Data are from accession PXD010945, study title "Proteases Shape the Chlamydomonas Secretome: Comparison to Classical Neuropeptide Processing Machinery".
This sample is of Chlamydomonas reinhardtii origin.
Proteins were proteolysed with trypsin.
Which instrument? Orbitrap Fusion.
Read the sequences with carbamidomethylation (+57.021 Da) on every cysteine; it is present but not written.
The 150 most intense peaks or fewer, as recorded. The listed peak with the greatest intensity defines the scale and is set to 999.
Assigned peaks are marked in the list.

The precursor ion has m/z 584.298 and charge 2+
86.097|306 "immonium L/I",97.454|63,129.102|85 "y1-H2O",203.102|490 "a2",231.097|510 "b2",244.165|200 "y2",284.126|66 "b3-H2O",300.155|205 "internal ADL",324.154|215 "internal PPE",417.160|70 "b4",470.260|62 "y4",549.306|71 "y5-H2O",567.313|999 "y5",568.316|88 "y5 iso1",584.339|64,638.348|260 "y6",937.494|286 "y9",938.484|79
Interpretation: TEADLAPPEPK (confidence 0.99)
Modifications: none | Calculated mass: 1166.5819 Da | Explained intensity: 95% | Protein match: glutamine--tRNA ligase (CHLRE_14g614900v5, A0A2K3CXL9) | Location: 194-204 | Protein's organism: Chlamydomonas reinhardtii | Order not shown by the fragments: T1-E2, A3-D4, P8-E9, P10-K11